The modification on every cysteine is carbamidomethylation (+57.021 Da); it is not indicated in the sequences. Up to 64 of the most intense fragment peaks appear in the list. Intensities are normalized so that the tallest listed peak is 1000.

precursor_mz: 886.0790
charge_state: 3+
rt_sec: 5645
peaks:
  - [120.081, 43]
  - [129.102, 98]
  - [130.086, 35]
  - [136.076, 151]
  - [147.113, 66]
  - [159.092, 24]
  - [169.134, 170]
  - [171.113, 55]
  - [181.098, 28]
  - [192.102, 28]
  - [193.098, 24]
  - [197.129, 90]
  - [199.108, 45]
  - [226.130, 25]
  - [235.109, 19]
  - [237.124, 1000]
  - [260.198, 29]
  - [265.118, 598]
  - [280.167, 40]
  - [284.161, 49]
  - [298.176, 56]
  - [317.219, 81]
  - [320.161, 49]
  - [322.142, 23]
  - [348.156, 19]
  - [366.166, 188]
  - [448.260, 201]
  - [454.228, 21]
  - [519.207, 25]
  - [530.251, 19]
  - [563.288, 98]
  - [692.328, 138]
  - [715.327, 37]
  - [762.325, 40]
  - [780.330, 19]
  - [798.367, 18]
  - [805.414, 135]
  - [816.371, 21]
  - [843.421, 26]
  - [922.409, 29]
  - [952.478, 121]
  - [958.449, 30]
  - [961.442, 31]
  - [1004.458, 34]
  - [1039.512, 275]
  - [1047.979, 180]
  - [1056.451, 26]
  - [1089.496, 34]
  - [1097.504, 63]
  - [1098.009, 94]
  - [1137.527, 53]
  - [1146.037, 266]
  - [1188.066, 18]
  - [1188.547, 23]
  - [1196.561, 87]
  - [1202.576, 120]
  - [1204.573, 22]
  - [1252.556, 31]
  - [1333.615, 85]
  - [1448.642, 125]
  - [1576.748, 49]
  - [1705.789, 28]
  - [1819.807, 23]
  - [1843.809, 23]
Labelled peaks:
| m/z | ion |
|---|---|
| 237.124 | a2 |
| 265.118 | b2 |
| 1039.512 | y9 |
| 1146.037 | y20(2+) |
| 448.260 | y4 |
| 366.166 | b3 |
| 1047.979 | y18(2+) |
| 169.134 | internal PV-CO |
| 136.076 | imm Y |
| 692.328 | y6 |
| 805.414 | y7 |
| 1448.642 | y12 |
| 952.478 | y8 |
| 1202.576 | y10 |
| 563.288 | y5 |
| 129.102 | y1-H2O |
| 1098.009 | y19(2+) iso1 |
| 197.129 | internal PV |
| 1196.561 | y21(2+) |
| 1333.615 | y11 |
| 317.219 | y3 |
| 147.113 | y1 |
| 1097.504 | y19(2+) |
| 298.176 | internal TPV |
| 171.113 | internal GL |
| 1137.527 | y20-NH3(2+) |
| 1576.748 | y13 |
| 284.161 | internal PVS |
| 199.108 | internal TP |
| 120.081 | imm F |
| 280.167 | internal TPV-H2O |
| 130.086 | y1-NH3 |
| 1004.458 | y17(2+) |
| 260.198 | y2 |
| 181.098 | internal TP-H2O |
| 1705.789 | y14 |
| 1819.807 | y15 |
| 235.109 | internal SF |
| 348.156 | b3-H2O |
Proposed peptides:
- TYTPVSSTNEKDMYSFLEDMGLK (0.99)
Modifications: none | Molecular formula: C116H178N26O41S2 | Intensity explained: 88% | Measured neutral mass: 2655.215 Da | Specificity: one end was not made by the enzyme

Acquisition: Species: Homo sapiens. Sample details: material: hemodialysis membrane eluate; clinical group: end stage renal disease; treatment: hemodialysis; extract: chaotropic buffer elution; time: day 5; method: Orbitrap Exploris 480 with FAIMS. The protease used was trypsin. Tandem mass spectra were obtained by HCD.